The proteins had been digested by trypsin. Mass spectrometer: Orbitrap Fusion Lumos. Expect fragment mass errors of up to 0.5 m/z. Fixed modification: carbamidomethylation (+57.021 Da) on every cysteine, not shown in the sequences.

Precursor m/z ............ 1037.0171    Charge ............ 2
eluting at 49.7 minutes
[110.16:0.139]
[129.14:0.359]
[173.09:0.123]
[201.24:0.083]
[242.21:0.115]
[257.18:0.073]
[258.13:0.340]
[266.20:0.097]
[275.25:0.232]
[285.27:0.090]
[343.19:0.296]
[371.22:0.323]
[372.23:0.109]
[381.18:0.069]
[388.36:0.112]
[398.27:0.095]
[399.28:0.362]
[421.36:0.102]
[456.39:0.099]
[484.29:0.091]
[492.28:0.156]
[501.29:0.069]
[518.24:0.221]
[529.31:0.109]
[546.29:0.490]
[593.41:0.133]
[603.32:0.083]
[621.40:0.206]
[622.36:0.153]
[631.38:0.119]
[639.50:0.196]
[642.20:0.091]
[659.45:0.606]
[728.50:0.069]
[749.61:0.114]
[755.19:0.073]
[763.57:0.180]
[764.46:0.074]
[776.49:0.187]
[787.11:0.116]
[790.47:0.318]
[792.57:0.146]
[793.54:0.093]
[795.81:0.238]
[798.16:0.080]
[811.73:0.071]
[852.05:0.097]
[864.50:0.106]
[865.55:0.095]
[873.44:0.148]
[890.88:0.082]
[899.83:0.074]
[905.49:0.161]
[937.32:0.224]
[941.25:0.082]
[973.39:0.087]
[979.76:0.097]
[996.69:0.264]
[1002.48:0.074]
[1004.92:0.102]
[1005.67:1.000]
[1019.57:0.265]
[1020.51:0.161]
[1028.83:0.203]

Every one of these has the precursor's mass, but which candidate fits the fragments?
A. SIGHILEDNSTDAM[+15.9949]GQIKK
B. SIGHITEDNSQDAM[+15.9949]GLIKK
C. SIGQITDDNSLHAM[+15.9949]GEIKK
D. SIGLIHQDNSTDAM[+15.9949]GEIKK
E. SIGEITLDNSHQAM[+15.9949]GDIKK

Answer: D
b and y ions with a match: 10 for A, 11 for B, 8 for C, 14 for D and 8 for E.

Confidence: 99%
Fragment matches: Imm-H (110.16) | y1-H2O (129.14) | a2 (173.09) | b2 (201.24) | y2-H2O (257.18) | b3 (258.13) | y2 (275.25) | a4 (343.19) | b4 (371.22) | b4 M+1 (372.23) | y3 (388.36) | a5 (456.39) | b5 (484.29) | a6 (593.41) | b6-H2O (603.32) | b6 (621.40) | b7 (749.61) | y7 (792.57) | y7 M+1 (793.54) | y15++ (852.05) | b8 (864.50)